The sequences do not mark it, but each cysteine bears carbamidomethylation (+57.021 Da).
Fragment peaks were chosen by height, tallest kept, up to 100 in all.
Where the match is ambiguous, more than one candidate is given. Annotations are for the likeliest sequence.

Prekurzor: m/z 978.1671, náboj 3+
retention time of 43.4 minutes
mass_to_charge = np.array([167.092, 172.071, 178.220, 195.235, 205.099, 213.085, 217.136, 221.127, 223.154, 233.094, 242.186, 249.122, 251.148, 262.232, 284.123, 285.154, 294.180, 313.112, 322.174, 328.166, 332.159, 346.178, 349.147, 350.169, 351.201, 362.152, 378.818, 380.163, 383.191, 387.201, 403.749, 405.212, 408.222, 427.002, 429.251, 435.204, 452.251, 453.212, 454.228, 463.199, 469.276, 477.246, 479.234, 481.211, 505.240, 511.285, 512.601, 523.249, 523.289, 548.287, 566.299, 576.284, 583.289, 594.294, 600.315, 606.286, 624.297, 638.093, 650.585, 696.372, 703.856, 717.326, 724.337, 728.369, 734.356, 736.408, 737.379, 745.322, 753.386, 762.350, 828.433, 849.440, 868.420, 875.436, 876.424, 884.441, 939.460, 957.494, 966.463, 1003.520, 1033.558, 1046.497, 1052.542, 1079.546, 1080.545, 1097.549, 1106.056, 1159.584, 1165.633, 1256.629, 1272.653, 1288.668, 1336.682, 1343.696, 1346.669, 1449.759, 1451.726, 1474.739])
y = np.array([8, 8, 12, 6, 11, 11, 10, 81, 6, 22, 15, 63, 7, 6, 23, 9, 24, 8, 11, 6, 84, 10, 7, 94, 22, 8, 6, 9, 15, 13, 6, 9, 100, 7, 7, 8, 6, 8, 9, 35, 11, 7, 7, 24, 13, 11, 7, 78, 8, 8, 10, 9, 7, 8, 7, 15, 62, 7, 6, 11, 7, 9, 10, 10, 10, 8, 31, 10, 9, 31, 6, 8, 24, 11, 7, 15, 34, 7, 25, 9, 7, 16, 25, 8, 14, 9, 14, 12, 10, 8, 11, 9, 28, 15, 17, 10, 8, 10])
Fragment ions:
294.18 y2
351.20 y3
408.22 y4
523.25 y5
624.30 y6
737.38 y7
868.42 y8
939.46 y9
1052.54 y10
1165.63 y11
1336.68 y13
1449.76 y14
1106.06 y22^2
249.12 b2
350.17 b3
481.21 b4
594.29 b5
1346.67 b13
884.44 b17^2
606.29 y6-H2O
1097.55 y22-NH3^2
332.16 b3-H2O
463.20 b4-H2O
576.28 b5-H2O
875.44 b17-H2O^2
221.13 a2
322.17 a3
453.21 a4
566.30 a5
172.07 internal NG
205.10 internal TM-CO
213.09 internal PD
223.15 internal HI-CO
233.09 internal TM
242.19 internal IK
251.15 internal HI
284.12 internal PDA
285.15 internal VAN
328.17 internal TMI-H2O
346.18 internal TMI
362.15 internal FTM-H2O
380.16 internal FTM
383.19 internal PDAV
429.25 internal ILAM
454.23 internal PDAVA
Call: TFTMIKPDAVANGHIGNILAMITN(+0.98)GGFK
How sure: 99%
Modified residues: deamidation on N24
Chemical formula: C131H210N34O38S2
Monoisotopic mass: 2931.4987 Da
Bonds covered: 18 of 27
From protein: Nucleoside diphosphate kinase (ndk, A5F9Z6)
Protein positions: 6-33
Taxon: Flavobacterium johnsoniae
Stretches of unproven order: T1-F2, P7-G13, G16-N17, F27-K28

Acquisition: The sample is from Flavobacterium johnsoniae UW101. Sample details: strain: UW101; material: soluble fraction; extract: SDS-PAGE gel bands, trypsin digest. Digest: trypsin. Acquired on Orbitrap Fusion Lumos.